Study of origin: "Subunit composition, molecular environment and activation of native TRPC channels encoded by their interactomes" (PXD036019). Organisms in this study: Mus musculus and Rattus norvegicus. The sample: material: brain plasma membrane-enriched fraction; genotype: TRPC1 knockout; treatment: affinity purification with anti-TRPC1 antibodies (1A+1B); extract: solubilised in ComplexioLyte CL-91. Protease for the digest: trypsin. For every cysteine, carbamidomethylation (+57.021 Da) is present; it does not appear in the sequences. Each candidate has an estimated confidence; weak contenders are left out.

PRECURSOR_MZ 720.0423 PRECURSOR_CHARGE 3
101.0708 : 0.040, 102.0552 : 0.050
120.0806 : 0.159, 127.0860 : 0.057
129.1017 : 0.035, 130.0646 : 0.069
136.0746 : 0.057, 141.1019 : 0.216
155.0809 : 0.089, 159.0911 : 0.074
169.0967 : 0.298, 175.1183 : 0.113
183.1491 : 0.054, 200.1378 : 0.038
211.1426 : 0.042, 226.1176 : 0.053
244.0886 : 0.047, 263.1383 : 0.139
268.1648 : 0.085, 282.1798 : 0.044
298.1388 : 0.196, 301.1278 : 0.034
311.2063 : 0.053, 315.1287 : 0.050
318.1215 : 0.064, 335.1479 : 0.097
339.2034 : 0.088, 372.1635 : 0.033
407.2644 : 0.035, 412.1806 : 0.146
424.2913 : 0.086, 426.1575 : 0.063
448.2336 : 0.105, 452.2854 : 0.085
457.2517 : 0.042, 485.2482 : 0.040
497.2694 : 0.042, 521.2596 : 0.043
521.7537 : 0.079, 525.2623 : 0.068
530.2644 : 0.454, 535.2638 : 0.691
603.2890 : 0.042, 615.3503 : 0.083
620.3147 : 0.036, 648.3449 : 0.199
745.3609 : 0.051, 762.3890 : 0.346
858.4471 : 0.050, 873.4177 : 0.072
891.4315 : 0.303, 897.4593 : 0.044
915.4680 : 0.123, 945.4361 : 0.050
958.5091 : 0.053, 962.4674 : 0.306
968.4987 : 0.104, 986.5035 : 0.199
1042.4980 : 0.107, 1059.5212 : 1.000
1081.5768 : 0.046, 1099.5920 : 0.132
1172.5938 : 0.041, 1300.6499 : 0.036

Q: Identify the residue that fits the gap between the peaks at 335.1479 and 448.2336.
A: With a residue mass of 113.0841, leucine or isoleucine (L/I) matches the gap of 113.0857.

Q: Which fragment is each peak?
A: imm. E = 102.0552 | a2 = 127.0860 | imm. Y = 136.0746 | internal-PA-CO = 141.1019 | b2 = 155.0809 | imm. W = 159.0911 | internal-PA = 169.0967 | y1 = 175.1183 | internal-PL-CO = 183.1491 | internal-PL = 211.1426 | internal-EN = 244.0886 | b3 = 268.1648 | internal-PLA = 282.1798 | internal-PAE = 298.1388 | internal-GWG = 301.1278 | a4 = 311.2063 | internal-AEN = 315.1287 | y2-NH3 = 318.1215 | y2 = 335.1479 | b4 = 339.2034 | internal-GWGA = 372.1635 | internal-PAEN = 412.1806 | a5 = 424.2913 | y3 = 448.2336 | b5 = 452.2854 | y9-H2O²⁺ = 521.2596 | y9-NH3²⁺ = 521.7537 | internal-PAENI = 525.2623 | y9²⁺ = 530.2644 | y4 = 535.2638 | b6 = 615.3503 | y5 = 648.3449 | y6-NH3 = 745.3609 | y6 = 762.3890 | b8 = 858.4471 | y7-H2O = 873.4177 | y7 = 891.4315 | b9-H2O = 897.4593 | b9 = 915.4680 | y8-NH3 = 945.4361 | a10 = 958.5091 | y8 = 962.4674 | b10-H2O = 968.4987 | b10 = 986.5035 | y9-NH3 = 1042.4980 | y9 = 1059.5212 | b11-H2O = 1081.5768 | b11 = 1099.5920

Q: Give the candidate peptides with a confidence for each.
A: GPLALYGWGALPAENISLCR
Match confidence: very high
Runners-up: n/a

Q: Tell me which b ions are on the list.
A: b2, b3, b4, b5, b6, b8, b9, b10 and b11.

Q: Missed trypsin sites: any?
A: No.

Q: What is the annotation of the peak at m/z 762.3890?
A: The signal at m/z 762.3890 corresponds to y6, namely the last 6 residues (NISLCR), charge 1+.